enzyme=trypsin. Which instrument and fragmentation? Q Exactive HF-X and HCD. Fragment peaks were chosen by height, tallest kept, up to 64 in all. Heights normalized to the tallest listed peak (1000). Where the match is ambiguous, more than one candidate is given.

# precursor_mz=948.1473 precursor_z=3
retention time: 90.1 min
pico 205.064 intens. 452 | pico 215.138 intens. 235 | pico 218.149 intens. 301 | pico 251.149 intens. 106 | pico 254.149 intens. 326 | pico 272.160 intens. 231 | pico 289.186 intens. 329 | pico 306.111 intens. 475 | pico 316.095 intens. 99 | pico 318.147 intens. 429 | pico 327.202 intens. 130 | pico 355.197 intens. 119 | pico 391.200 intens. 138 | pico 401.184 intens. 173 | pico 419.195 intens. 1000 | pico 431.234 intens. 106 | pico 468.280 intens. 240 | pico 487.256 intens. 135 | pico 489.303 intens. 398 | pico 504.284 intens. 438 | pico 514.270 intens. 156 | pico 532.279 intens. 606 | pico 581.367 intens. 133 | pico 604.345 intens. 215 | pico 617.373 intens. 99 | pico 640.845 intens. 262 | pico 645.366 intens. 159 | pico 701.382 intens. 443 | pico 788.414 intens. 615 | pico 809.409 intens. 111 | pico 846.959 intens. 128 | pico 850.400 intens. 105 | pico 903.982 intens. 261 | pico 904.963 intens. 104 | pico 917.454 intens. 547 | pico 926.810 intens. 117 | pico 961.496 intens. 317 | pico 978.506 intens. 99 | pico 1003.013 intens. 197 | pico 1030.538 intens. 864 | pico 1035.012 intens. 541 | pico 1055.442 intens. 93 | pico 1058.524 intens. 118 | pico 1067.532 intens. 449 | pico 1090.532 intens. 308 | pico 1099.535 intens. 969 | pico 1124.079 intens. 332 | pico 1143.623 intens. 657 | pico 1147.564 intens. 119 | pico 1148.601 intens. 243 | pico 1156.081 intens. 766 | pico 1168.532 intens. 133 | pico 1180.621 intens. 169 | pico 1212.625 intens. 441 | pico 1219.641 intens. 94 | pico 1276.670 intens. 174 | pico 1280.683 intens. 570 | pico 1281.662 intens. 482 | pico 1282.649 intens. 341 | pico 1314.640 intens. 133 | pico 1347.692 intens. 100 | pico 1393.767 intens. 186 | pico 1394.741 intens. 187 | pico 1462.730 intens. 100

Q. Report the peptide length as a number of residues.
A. Peptide length = 26 residues.

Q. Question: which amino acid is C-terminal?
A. That is lysine (K).

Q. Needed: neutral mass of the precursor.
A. Take the m/z, subtract 1.00728, multiply what remains by 3, and you get 2841.420 Da.

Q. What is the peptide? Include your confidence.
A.
1) ITGM[Oxidation]LLEM[Oxidation]DNGELLHLLESPDSLAAK, probability 0.99

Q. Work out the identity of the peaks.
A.
* 419.20 = b4
* 1099.54 = y20²⁺
* 1030.54 = y10
* 1156.08 = y21²⁺
* 1143.62 = y11
* 788.41 = y8
* 532.28 = b5
* 1280.68 = y12
* 917.45 = y9
* 1035.01 = y19²⁺
* 306.11 = internal TGM[Oxidation]
* 205.06 = internal GM[Oxidation]
* 1067.53 = y20-CH4SO²⁺
* 701.38 = y7
* 1212.63 = y22²⁺
* 504.28 = a5
* 318.15 = internal GM[Oxidation]L
* 489.30 = y5
* 1282.65 = y24-CH4SO²⁺
* 1124.08 = y21-CH4SO²⁺
* 289.19 = y3
* 254.15 = b3-H2O
* 961.50 = y18²⁺
* 1090.53 = y20-H2O²⁺
* 218.15 = y2
* 640.85 = y12²⁺
* 903.98 = y17²⁺
* 468.28 = b5-CH4SO
* 215.14 = b2
* 272.16 = b3
* 1003.01 = y19-CH4SO²⁺
* 1393.77 = y13
* 401.18 = b4-H2O
* 1180.62 = y22-CH4SO²⁺
* 645.37 = b6
* 514.27 = b5-H2O
* 391.20 = a4
* 581.37 = b6-CH4SO
* 1314.64 = y24²⁺
* 846.96 = y16²⁺
* 1147.56 = y21-NH3²⁺
* 355.20 = b4-CH4SO
* 926.81 = p-CH4SO³⁺
* 251.15 = internal LH
* 431.23 = internal GM[Oxidation]LL
* 850.40 = b15²⁺
Probable co-eluting peptide: SSIFDAGAGIM[Oxidation]LNPNFVK (2+), giving y5 604.35, y8 978.51, y11 1219.64, y12 1276.67, y14 1462.73